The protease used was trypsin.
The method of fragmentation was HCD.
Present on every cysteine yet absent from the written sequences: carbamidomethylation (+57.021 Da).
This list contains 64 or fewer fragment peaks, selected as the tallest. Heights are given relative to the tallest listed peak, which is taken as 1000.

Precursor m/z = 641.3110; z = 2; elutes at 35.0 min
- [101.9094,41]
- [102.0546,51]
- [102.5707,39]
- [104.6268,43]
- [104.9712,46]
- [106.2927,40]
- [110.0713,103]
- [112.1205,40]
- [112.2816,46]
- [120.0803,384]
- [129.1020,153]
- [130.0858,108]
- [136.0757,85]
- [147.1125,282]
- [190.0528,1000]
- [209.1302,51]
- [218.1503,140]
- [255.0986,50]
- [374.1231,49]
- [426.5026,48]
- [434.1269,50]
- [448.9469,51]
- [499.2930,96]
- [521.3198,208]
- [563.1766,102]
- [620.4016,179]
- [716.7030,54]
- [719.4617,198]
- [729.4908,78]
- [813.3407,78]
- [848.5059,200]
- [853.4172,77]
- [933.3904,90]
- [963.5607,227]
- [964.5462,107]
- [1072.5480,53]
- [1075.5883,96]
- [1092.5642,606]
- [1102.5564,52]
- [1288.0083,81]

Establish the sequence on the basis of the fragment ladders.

Converting the precursor at m/z 641.3110 (2+) to neutral mass gives 1280.607 Da.

y series | from C-terminus | start H2O + H+ (19.018):
y1 147.1125: +128.0947 = K
y2 218.1503: +71.0378 = A
y4 521.3198: +303.1695 = a gap consistent with F + R
y6 719.4617: +198.1419 = possibly V + V
y7 848.5059: +129.0442 = E
y9 1092.5642: +244.0583 = a gap consistent with D + E
The whole peptide (MH+) lies 189.05 above the last y ion, matching M(+15.99) with the terminal +42.01

b ladder as read from the N-terminus, with a proton (1.007) as the base:
b1 190.0528: +189.0455 = M(+15.99) with the terminal +42.01
b3 434.1269: +244.0741 = a gap consistent with D + E, or M(+15.99) + P

Reading, N- to C-terminus: (ac)-M(ox)(244.0741 Da)E(198.1419 Da)(303.1695 Da)AK (unresolved stretches are given as masses).

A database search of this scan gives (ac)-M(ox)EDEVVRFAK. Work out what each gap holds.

ED weighs 244.070, for the gap of 244.0741.
VV weighs 198.137, for the gap of 198.1419.
RF weighs 303.170, for the gap of 303.1695.
The whole peptide comes to 1280.607 Da, against 1280.607 measured.

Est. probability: 99%
Peak labels: b1 at 190.05 | y9 at 1092.56 | immonium F at 120.08 | y1 at 147.11 | y4 at 521.32 | y7 at 848.51 | y6 at 719.46 | y1-H2O at 129.10 | y2 at 218.15 | y1-NH3 at 130.09 | immonium E at 102.05 | b2-CH4SO at 255.10 | b3 at 434.13